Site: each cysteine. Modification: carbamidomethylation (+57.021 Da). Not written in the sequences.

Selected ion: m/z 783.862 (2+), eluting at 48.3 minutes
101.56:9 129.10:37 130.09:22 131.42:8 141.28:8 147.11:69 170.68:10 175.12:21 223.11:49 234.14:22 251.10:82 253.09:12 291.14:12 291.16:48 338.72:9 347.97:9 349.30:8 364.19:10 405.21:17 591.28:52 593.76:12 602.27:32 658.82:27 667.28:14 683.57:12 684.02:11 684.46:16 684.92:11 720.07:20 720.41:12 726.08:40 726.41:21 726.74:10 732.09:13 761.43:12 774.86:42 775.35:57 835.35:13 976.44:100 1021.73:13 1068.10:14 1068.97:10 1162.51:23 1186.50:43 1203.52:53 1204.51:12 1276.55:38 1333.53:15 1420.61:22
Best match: SYIPRDEDWNGSK (confident)
Chemical formula: C68H99N19O24; Theoretical neutral mass: 1565.7110 Da; Intensity explained: 72%; Backbone bonds with an ion: 8 of 12; Residues the ladder does not order: S1-Y2, P4-D6, E7-D8
Annotated peaks: 147.11 = y1, 234.14 = y2, 291.16 = y3, 405.21 = y4, 591.28 = y5, 835.35 = y7, 1203.52 = y10, 602.27 = y10++, 658.82 = y11++, 251.10 = b2, 364.19 = b3, 976.44 = b8, 1162.51 = b9, 1276.55 = b10, 667.28 = b11++, 1420.61 = b12, 129.10 = y1-H2O, 130.09 = y1-NH3, 1186.50 = y10-NH3, 593.76 = y10-NH3++, 223.11 = a2, 774.86 = precursor-H2O++, 775.35 = precursor-NH3++

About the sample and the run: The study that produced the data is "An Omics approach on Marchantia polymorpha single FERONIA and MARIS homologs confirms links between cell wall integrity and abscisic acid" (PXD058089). The material is from Marchantia polymorpha. Experimental condition: run type: fraction series; material: thallus with rhizoids; pooled conditions: Tak-1, Tak-2, Mpfer-1, Mpmri-1; extract: strong cation exchange fractionation; fraction: SCX fraction 8. The protein sample was treated with trypsin for digestion. The instrument in this experiment was Q Exactive Plus; ions were fragmented by HCD.